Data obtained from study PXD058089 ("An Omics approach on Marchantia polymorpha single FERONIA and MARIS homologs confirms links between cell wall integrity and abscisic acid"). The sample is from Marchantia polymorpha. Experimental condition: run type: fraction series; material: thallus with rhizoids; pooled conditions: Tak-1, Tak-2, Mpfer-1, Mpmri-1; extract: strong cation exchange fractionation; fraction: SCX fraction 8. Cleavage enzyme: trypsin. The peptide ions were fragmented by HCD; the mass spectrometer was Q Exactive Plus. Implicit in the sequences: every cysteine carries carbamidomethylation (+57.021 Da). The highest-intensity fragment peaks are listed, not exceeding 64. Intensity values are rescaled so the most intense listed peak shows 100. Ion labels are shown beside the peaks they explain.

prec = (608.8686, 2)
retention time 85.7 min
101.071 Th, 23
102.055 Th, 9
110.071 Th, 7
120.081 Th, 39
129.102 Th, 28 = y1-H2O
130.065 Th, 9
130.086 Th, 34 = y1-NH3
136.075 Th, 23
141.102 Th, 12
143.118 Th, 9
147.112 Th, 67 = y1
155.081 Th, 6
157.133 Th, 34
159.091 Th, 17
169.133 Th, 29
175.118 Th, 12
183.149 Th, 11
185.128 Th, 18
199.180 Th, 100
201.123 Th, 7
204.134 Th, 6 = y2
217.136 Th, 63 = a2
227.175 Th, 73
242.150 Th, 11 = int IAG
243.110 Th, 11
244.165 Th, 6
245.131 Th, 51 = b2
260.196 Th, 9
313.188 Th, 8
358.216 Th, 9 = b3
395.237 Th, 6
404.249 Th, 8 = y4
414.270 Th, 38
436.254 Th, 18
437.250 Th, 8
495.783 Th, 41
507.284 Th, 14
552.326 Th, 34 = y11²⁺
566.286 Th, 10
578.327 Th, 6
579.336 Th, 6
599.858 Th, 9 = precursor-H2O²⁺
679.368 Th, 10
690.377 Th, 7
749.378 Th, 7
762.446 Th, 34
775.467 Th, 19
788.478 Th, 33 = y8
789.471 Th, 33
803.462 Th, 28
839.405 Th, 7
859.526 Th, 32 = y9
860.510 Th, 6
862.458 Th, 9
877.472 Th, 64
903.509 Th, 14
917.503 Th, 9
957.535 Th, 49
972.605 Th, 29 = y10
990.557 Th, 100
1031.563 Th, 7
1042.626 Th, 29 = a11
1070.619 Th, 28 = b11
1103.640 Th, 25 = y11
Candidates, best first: {"IMIAGTLISIGK": "99%"}
Modified residues: none
Theoretical neutral mass: 1215.7261 Da
Mass error: -2.8 ppm
Explained intensity: 33%
Cleavages seen: 7 of 11
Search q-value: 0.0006
Source protein: Uncharacterized protein (Mp_5g06020, A0AAF6BFF6)